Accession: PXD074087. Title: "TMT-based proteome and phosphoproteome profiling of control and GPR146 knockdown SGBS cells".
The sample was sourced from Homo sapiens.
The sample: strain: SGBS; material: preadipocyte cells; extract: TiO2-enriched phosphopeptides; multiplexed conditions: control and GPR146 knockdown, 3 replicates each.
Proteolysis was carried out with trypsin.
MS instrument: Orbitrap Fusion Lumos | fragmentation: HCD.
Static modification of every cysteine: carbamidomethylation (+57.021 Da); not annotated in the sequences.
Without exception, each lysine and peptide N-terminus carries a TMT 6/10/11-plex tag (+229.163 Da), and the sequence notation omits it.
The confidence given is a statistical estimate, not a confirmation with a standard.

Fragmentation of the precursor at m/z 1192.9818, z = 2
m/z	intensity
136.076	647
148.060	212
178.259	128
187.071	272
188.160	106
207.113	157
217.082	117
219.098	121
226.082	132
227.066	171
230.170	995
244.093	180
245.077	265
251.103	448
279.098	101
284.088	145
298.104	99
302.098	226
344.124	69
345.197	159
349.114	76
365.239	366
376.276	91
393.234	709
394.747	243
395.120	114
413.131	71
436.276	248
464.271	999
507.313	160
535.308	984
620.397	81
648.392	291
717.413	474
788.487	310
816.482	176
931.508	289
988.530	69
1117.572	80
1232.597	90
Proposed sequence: YAALS(ph)VDGEDENEGEDYAE, confident
Modifications: phosphorylation on S5; Formula: C94[13C]4H143N21[15N]O45P; Calculated monoisotopic mass: 2383.9420 Da; Mass error: +3.0 ppm; Backbone bonds with an ion: 6 of 18; Organism: Homo sapiens; Measured neutral mass: 2383.949 Da
Matched peaks:
136.076	647	imm. Y
148.060	212	y1
178.259	128	none
187.071	272	GE internal
188.160	106	none
207.113	157	none
217.082	117	ED-CO internal
219.098	121	y2
226.082	132	EN-H2O internal
227.066	171	ED-H2O internal
230.170	995	intact tag
244.093	180	EN internal
245.077	265	ED internal
251.103	448	DY-CO internal
279.098	101	DY internal
284.088	145	DGE-H2O internal
298.104	99	none
302.098	226	DGE internal
344.124	69	none
345.197	159	none
349.114	76	none
365.239	366	a1
376.276	91	none
393.234	709	b1
394.747	243	none
395.120	114	none
413.131	71	none
436.276	248	a2
464.271	999	b2
507.313	160	a3
535.308	984	b3
620.397	81	a4
648.392	291	b4
717.413	474	b5-H3PO4
788.487	310	none
816.482	176	b6-H3PO4
931.508	289	b7-H3PO4
988.530	69	b8-H3PO4
1117.572	80	b9-H3PO4
1232.597	90	b10-H3PO4